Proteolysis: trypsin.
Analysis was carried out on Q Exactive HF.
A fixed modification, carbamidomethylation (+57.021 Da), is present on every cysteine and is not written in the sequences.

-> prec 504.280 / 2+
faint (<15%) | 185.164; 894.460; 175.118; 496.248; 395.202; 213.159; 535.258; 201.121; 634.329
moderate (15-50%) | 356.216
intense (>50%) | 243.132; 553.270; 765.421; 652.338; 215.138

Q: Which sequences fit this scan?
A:
* LEIVGTGYR	0.99

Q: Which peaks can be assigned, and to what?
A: 243.132 b2, 553.270 y5, 765.421 y7, 652.338 y6, 215.138 a2, 356.216 b3, 185.164 internal IV-CO, 894.460 y8, 175.118 y1, 496.248 y4, 395.202 y3, 213.159 internal IV, 535.258 y5-H2O, 634.329 y6-H2O

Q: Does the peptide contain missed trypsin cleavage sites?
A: Zero.

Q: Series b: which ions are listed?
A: b2 and b3.

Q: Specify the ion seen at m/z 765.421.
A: The peak at m/z 765.421 belongs to y7, i.e. the last 7 residues (IVGTGYR), charge 1+.

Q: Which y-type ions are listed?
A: y1, y3, y4, y5, y6, y7 and y8.